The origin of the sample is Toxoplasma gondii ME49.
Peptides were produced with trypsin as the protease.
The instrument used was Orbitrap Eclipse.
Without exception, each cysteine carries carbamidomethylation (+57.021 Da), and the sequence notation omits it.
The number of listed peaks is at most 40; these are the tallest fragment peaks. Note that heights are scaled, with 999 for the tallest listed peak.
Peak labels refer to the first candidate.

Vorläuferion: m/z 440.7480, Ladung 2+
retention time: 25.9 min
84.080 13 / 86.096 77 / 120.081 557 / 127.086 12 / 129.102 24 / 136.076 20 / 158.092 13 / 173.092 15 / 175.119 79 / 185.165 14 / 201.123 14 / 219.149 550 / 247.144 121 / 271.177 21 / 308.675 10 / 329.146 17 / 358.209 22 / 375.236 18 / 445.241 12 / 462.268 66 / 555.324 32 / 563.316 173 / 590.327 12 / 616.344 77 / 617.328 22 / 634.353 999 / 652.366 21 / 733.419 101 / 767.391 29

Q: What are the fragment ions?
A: 86.10 (imm(L/I)), 120.08 (imm(F)), 158.09 (y1-NH3), 173.09 (int AT), 175.12 (y1), 201.12 (int SI), 219.15 (a2), 247.14 (b2), 271.18 (y2-NH3), 308.68 (y6-H2O^2+), 358.21 (y3-NH3), 375.24 (y3), 445.24 (y4-NH3), 462.27 (y4), 563.32 (y5), 616.34 (y6-H2O), 617.33 (y6-NH3), 634.35 (y6), 733.42 (y7)

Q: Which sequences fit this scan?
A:
* FVATSSIR (confidence 99%)

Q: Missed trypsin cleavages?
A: Count: 0.

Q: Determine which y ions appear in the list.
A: y1, y3, y4, y5, y6 and y7.

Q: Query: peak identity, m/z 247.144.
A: The peak at m/z 247.144 comes from b2, that is, the first 2 residues (FV), charge 1+.

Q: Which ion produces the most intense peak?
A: m/z 634.353 = y6; the last 6 residues (ATSSIR), charge 1+.